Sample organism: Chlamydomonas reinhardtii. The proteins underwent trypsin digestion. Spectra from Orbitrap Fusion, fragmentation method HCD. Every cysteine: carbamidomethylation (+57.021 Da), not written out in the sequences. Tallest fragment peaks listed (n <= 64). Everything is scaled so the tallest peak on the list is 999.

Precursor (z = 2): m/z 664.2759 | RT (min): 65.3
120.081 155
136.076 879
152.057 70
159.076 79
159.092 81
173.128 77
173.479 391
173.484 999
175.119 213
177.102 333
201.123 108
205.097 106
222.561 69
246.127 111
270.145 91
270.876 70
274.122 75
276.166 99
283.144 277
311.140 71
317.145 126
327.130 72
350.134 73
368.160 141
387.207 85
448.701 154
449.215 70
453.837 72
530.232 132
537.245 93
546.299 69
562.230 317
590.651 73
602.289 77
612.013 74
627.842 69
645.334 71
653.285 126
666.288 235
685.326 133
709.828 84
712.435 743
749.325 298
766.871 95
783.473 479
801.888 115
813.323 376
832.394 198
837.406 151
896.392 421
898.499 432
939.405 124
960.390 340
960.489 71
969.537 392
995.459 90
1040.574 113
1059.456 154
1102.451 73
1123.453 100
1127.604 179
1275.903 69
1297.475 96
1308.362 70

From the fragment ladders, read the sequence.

The precursor's neutral mass is 1326.537 Da, given m/z 664.2759 and charge 2+.

y fragments, read from the C-terminus, starting with one water and one proton (19.018):
y1 175.119: +156.101 = R
y2 276.166: +101.047 = T
y4 537.245: +261.079 = a gap that may be C(+57.02) + T, or M(+15.99) + N (this step gives no order)
y5 666.288: +129.043 = E
y6 813.323: +147.035 = M(+15.99)
y7 960.390: +147.067 = F
y8 1123.453: +163.063 = Y
Delta (MH+ - last y): 204.09 = a gap that may be F + G (this step gives no order)

Take a proton (1.007) as the start and read the b series from the N-terminus:
b2 205.097: +204.090 = a gap that may be F + G (this step gives no order)
b3 368.160: +163.063 = Y

What the steps support is [204.090]YFM[Oxidation]E[261.079]TR; they leave the rest open.

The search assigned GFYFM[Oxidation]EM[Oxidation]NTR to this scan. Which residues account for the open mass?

GF weighs 204.090, for the gap of 204.090.
M[Oxidation]N weighs 261.078, for the gap of 261.079.
Whole peptide: calculated 1326.537 Da, measured 1326.537.

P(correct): 0.99
Labelled peaks: immonium F 120.081, immonium Y 136.076, y1 175.119, a2 177.102, b2 205.097, y2 276.166, b3 368.160, y8-CH4SO²⁺ 530.232, y4 537.245, y8²⁺ 562.230, y5-CH4SO 602.289, y5 666.288, y6-CH4SO 749.325, y6 813.323, y7-CH4SO 896.392, y7 960.390, y8-CH4SO 1059.456, y8 1123.453
Likely co-fragmented peptide: LSSAADAPEIVVR (2+), giving b2 201.123, y6 712.435, y7 783.473, y8 898.499, y9 969.537, y10 1040.574, y11 1127.604